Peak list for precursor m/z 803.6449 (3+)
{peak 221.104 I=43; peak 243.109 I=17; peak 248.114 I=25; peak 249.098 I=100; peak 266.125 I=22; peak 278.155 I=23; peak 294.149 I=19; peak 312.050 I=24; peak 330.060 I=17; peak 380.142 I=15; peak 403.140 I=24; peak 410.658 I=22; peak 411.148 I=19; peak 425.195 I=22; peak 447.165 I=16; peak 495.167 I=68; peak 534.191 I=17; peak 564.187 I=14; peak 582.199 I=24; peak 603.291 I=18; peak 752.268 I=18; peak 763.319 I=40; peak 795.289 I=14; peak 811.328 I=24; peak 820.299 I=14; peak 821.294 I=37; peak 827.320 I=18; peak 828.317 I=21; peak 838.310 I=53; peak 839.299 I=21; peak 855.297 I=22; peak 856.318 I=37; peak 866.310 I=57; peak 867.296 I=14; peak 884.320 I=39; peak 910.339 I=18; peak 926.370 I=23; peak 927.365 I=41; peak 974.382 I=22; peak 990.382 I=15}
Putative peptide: QHMDSSTSAASSS[+27.9949]NYC[+57.0215]NQM[+15.9949]MK
Assignment confidence: very low, 10%
Alternative assignments: QHMDSSTSAAS[+27.9949]SSNYC[+57.0215]NQM[+15.9949]MK (very low, 10%); QHMDSSTSAASS[+27.9949]SNYC[+57.0215]NQM[+15.9949]MK (very low, 10%)
Same sequence; the site is what is uncertain.
Neutral mass: 2407.913 Da
Annotation (top candidate): {"249.098": "b2-NH3", "495.167": "b4-NH3", "927.365": "b9-H2O", "763.319": "y6-CH4SO", "856.318": "b8-H2O", "248.114": "b2-H2O", "582.199": "b5-NH3", "403.140": "internal C[+57.0215]NQ", "278.155": "y2", "266.125": "b2", "425.195": "y3", "603.291": "y5-CH4SO", "827.320": "y6", "990.382": "y7", "380.142": "b3-NH3"}

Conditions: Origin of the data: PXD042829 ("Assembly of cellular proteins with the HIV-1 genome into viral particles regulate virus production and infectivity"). The specimen is from Homo sapiens. Proteins were proteolysed with trypsin. The instrument was Q Exactive. Where isotope peaks gave a fragment's charge, it was converted to its singly charged m/z.